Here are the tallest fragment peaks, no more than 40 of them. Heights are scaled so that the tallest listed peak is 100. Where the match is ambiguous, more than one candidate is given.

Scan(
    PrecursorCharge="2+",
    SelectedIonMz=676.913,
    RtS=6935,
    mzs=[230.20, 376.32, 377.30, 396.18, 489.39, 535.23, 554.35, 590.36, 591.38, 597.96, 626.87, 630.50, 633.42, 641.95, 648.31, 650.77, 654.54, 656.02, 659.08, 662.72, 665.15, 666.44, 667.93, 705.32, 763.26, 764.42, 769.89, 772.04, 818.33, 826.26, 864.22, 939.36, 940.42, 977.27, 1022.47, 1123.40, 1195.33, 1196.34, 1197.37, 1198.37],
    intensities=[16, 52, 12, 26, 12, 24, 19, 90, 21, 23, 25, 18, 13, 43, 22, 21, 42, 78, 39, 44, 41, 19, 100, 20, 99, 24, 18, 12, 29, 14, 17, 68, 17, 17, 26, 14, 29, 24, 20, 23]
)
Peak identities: 376.32: y1 +K[TMT6plex]; 489.39: y2 +L; 590.36: y3 +T; 705.32: y4 +D; 818.33: y5 +L; 1022.47: y7 +GF; 535.23: b3 +[TMT6plex]-TGF; 648.31: b4 +L; 763.26: b5 +D; 667.93: prec-H2O++; 377.30: y1 M+1; 591.38: y3 M+1; 764.42: b5 M+1
Call: [TMT6plex]-TGFLDTLK[TMT6plex] (99%)
Formula: C57[13C]8H107N11[15N]2O17
Monoisotopic mass: 1351.8117 Da
Source protein: Cyclin-dependent kinase 4 inhibitor D (CDKN2D, P55273)
Protein positions: 84-91
Organism: Homo sapiens
Neutral mass: 1351.811 Da
Residues the ladder does not order: G2-F3

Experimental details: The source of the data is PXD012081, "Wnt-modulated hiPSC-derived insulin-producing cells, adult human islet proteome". The sample was taken from Homo sapiens. Recorded for this sample: run type: fraction series; material: hiPSC-derived pancreatic endocrine cells and adult pancreatic islets (mixed in TMT pool); extract: basic pH reversed-phase peptide fraction. Cleaved with trypsin. Fragmentation by CID; spectra measured on Orbitrap Fusion. Fragment masses are of low resolution, good to about 0.5 m/z.